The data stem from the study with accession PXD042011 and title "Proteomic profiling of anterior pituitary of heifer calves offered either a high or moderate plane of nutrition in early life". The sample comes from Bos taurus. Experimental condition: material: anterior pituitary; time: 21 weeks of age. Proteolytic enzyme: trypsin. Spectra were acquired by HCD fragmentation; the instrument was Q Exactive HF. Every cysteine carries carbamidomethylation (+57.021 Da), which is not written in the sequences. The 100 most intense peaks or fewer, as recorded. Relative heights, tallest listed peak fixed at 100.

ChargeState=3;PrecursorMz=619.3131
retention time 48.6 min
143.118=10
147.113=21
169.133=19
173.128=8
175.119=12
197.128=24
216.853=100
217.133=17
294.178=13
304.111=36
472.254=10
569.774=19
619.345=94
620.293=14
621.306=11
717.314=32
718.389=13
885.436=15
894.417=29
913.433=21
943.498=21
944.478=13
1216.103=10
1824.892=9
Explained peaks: 175.119 -> y1 | 472.254 -> y8++ | 569.774 -> b9++ | 717.314 -> b5 | 718.389 -> y6 | 885.436 -> a7 | 913.433 -> b7 | 943.498 -> y8
Peptide call: RWENMPVPQSLQTNR
Reliability: probable
Molecular formula: C79H126N26O24S
Calculated monoisotopic mass: 1854.9159 Da
Matched intensity: 25%
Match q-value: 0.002
Source protein: Vacuolar protein-sorting-associated protein 36 (VPS36, A5PK00)
Location: 130-144
Species: Bos taurus